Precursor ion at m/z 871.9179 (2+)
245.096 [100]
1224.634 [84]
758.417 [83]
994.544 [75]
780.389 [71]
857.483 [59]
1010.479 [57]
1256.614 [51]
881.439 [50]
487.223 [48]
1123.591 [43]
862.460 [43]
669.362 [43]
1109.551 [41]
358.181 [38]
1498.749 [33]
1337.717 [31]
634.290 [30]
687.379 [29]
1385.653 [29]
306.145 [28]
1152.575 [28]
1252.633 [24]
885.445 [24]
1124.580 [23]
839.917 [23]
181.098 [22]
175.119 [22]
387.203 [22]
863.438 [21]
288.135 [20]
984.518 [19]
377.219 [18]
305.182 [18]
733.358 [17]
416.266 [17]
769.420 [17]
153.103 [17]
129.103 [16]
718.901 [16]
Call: PM[Oxidation]LEFVETPSYQASK
Confidence: medium
Other candidates: P[Oxidation]MLEFVETPSYQASK (very low)
The fragments leave the site open.
From protein: Nebulette (NEBL, O76041); Organism: Homo sapiens; Neutral mass: 1741.821 Da
Fragment annotation, taking the likeliest candidate:
mz,ion
129.103,y(1)-H2O
181.098,b(2)-CH4SO
245.096,b(2)
305.182,y(3)
358.181,b(3)
487.223,b(4)
634.290,b(5)
669.362,b(6)-CH4SO
733.358,b(6)
780.389,y(7)
839.917,parent-CH4SO^2
863.438,y(8)-H2O
881.439,y(8)
1010.479,y(9)
1109.551,y(10)
1256.614,y(11)
1385.653,y(12)
1498.749,y(13)

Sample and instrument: The sample is from Homo sapiens. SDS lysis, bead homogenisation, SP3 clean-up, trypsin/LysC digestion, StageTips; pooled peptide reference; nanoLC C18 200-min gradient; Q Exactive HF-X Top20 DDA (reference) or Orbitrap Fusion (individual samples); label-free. Experimental condition: run type: pooled QC; method: Q Exactive HF-X, label-free data-dependent acquisition, unfractionated. Digestion: trypsin. Fragmentation = HCD.